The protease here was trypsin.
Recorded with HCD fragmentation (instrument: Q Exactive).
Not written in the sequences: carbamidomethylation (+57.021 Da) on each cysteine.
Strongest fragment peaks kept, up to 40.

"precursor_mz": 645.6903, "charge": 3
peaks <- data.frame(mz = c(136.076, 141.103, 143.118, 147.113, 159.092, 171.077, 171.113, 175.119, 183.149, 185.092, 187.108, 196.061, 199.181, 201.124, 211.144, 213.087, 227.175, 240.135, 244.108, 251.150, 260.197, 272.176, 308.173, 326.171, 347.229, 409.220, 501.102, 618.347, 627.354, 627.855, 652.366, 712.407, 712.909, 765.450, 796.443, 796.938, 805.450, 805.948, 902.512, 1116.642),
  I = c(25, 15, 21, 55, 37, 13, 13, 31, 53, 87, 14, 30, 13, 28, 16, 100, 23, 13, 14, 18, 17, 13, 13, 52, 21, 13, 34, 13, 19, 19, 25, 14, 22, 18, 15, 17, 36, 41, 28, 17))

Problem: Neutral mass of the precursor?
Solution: It comes to 1934.049 Da, via (m/z − 1.00728) × 3.

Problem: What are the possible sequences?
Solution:
1) DPIWGLHTIHLGTFSLK	99%

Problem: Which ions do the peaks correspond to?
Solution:
147.11  y1
260.20  y2
347.23  y3
652.37  y6
765.45  y7
902.51  y8
1116.64  y10
627.35  y11^2+
712.41  y13^2+
805.45  y14^2+
213.09  b2
326.17  b3
618.35  y11-H2O^2+
796.44  y14-H2O^2+
796.94  y14-NH3^2+
185.09  a2
143.12  GL-CO internal
171.11  GL internal
183.15  PI-CO internal
201.12  SL internal
211.14  PI internal
244.11  WG internal
251.15  LH internal
308.17  GLH internal
409.22  GLHT internal
159.09  imm. W
627.86  y11^2+ 13C
712.91  y13^2+ 13C
805.95  y14^2+ 13C

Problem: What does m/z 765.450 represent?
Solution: For m/z 765.450, the assignment is y7: the last 7 residues (LGTFSLK), charge 1+.